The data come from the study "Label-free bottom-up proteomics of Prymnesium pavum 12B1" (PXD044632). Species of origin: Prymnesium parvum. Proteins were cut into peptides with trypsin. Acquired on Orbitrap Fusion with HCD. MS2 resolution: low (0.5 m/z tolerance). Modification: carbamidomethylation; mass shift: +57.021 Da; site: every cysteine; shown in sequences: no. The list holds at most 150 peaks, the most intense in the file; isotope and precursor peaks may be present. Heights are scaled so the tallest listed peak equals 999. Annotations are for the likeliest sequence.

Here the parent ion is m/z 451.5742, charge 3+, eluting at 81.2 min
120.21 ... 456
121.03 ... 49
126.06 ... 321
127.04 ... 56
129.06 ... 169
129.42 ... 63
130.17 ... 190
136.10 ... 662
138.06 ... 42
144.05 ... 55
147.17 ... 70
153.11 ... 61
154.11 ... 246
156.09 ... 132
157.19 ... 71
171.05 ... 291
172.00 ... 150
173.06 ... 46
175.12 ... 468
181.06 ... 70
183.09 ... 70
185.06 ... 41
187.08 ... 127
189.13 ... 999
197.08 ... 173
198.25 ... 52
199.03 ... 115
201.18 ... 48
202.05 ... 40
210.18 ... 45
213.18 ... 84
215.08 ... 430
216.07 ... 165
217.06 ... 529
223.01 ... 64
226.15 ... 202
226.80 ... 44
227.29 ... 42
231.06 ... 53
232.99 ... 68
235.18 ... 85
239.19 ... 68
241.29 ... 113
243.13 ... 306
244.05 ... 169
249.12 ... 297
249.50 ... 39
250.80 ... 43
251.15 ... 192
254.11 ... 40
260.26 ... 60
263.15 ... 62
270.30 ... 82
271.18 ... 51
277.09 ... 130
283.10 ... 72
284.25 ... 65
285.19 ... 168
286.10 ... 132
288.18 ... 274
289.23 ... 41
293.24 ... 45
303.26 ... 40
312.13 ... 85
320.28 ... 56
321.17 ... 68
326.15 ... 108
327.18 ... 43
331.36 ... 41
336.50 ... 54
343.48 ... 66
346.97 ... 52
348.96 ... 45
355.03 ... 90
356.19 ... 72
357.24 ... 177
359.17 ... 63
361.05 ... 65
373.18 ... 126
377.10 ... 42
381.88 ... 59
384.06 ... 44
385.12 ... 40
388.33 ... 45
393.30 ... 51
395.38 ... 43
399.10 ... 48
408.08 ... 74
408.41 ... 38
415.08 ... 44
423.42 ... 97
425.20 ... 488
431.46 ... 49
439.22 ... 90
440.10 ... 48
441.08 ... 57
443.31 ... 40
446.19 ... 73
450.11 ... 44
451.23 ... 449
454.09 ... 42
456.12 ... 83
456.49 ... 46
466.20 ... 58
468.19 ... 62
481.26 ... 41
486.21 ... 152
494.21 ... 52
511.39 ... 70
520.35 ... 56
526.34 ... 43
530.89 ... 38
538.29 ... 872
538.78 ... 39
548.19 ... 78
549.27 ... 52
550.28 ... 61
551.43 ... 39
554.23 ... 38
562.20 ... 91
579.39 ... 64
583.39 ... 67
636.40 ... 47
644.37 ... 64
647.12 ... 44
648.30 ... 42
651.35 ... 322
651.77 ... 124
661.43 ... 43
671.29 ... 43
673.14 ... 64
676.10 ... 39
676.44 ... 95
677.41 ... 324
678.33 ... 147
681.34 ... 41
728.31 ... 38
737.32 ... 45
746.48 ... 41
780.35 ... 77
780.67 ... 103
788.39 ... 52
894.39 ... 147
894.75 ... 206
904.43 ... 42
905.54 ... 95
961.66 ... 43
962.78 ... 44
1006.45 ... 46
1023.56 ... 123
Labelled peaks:
175.12,y(1)
189.13,a(2)
199.03,b(2)-H2O
213.18,y(3)++
217.06,b(2)
288.18,y(2)
312.13,b(3)-H2O
326.15,y(5)++
425.20,y(3)
538.29,y(4)
651.35,y(5)
780.35,y(6)
894.39,y(7)
1023.56,y(8)
Peptide matches:
  SELENEILHIR (confidence 0.99)
PTMs: none
Calculated mass: 1351.7096 Da
Intensity explained: 27%
Cleavages seen: 9 of 10
Protein: C2 domain-containing protein (AB1Y20_008771, A0AB34IU58)
Residues: 530-540
Stretches of unproven order: S1-E2